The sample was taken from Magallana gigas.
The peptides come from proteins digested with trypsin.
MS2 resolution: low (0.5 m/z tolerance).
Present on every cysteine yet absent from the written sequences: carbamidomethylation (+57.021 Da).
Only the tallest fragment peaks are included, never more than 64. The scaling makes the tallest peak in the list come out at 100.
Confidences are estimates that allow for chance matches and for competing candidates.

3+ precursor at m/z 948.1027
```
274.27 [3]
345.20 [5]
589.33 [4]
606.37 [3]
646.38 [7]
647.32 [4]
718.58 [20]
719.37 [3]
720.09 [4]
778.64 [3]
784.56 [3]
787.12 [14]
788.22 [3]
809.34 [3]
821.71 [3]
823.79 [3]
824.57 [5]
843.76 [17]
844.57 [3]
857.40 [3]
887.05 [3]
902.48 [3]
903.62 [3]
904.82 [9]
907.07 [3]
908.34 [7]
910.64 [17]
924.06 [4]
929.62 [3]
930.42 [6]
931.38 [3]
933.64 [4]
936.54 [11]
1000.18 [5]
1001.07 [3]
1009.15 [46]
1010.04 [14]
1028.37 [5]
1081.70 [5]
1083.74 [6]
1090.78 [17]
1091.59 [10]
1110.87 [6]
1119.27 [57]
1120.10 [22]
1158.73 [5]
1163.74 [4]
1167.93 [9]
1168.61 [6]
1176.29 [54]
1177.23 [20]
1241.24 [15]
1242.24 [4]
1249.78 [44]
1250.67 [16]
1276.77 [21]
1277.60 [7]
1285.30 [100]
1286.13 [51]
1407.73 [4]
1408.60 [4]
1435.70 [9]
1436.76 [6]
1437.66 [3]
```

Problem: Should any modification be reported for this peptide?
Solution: No, nothing to report.

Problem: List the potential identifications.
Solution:
  LCAFNGYDSEIHPGISQEFQTAAMR (confidence 0.99)

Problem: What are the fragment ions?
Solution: y23 2+ (1285.30) | y20 2+ (1119.27) | y21 2+ (1176.29) | y18 2+ (1009.15) | y22 2+ (1249.78) | y13 2+ (718.58) | y24 3+ (910.64) | y15 2+ (843.76) | y19 2+ (1090.78) | y14 2+ (787.12) | b17-H2O 2+ or y8-NH3 (936.54) | y13 (1435.70) | y10 (1168.61) | b19 2+ (1083.74) | y13 13C (1436.76) | y7 (824.57) | b9 (1028.37) | b3 (345.20) | b12 (1407.73) | b12 13C (1408.60) | b5-NH3 (589.33) | b5 (606.37) | b2 (274.27) | b7-NH3 (809.34)

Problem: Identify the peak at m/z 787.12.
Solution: The m/z 787.12 peak is y14 2+, meaning the last 14 residues (HPGISQEFQTAAMR), charge 2+.